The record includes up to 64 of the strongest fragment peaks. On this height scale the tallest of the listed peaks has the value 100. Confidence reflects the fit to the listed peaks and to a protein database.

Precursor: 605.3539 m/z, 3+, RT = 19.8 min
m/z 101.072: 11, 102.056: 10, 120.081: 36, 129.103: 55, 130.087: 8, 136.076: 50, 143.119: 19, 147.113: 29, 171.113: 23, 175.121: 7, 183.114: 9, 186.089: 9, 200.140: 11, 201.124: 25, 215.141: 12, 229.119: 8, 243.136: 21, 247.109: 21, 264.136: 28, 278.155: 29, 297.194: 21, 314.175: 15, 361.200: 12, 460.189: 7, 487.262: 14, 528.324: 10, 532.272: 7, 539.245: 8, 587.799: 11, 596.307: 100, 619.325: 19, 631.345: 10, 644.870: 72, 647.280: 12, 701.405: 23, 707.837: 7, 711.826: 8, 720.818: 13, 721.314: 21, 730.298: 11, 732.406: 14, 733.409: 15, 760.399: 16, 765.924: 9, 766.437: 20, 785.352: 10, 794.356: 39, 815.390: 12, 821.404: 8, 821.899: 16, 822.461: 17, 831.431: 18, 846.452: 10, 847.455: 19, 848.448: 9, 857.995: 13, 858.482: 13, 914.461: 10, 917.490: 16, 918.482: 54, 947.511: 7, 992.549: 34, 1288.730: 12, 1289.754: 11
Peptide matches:
- VAIEIPAKPENTKYLK	0.99
Formula: C84H140N20O24 | Theoretical neutral mass: 1813.0349 Da | Explained intensity: 34% | Protein: Riboflavin biosynthesis protein RibBA (ribBA, A0A8S0WGE8) | Taxon: Acididesulfobacillus acetoxydans
Annotated peaks:
644.870,y11^2+
129.103,y1-18
136.076,immonium Y
992.549,y8
147.113,y1
701.405,y12^2+
171.113,b2
297.194,int(PAK)
766.437,y6
143.119,a2
822.461,y14^2+
857.995,y15^2+
1288.730,y11
102.056,immonium E
765.924,y13^2+
130.087,y1-17
Looks chimeric with: QYANLNQVMK (2+), giving y2 278.155, y5 619.325, y6 732.406, y7 846.452, y8 917.490

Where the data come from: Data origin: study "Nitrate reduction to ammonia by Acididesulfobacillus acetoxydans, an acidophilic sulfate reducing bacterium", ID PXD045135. The sample comes from Acididesulfobacillus acetoxydans. The sample: strain: DSM 29876; material: cells; medium: anoxic basal medium with glycerol and yeast extract; time: mid-exponential phase; treatment: sulfate as electron acceptor (20 mM sulfate). Protein cleavage by trypsin. Fragmentation was carried out by HCD, with Orbitrap Exploris 480 as the instrument.